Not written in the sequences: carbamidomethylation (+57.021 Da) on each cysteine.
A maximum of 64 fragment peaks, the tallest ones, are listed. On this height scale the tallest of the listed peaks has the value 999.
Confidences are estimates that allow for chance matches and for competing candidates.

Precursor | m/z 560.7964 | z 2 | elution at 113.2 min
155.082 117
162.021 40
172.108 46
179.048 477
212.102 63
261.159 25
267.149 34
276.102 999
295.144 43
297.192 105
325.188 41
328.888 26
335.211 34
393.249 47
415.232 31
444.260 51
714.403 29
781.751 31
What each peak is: 179.048 (y1), 276.102 (y2), 155.082 (b2), 212.102 (b3), 325.188 (b4), 714.403 (b7-H2O), 297.192 (a4), 261.159 (internal LF), 267.149 (internal FF-CO), 295.144 (internal FF), 415.232 (internal PGLF)
Best hit: GPGLFFILPC (high, 99%)
Monoisotopic mass: 1119.5787 Da
Share of listed intensity explained: 88%
Bonds covered: 5 of 9
From protein: Stomatin (STOM, P27105)
Position in protein: 78-87
Protein's organism: Homo sapiens
Order not fixed by the main ion series: G1-P2, F5-L8

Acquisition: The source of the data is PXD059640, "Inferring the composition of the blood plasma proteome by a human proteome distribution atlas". Organism(s): Homo sapiens. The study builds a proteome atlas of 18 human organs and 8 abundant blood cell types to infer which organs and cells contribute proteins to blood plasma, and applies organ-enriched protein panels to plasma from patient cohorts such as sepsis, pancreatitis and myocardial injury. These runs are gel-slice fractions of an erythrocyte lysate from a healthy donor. For digestion, trypsin was used. The mass spectrometer used was Q Exactive, with HCD as the fragmentation method.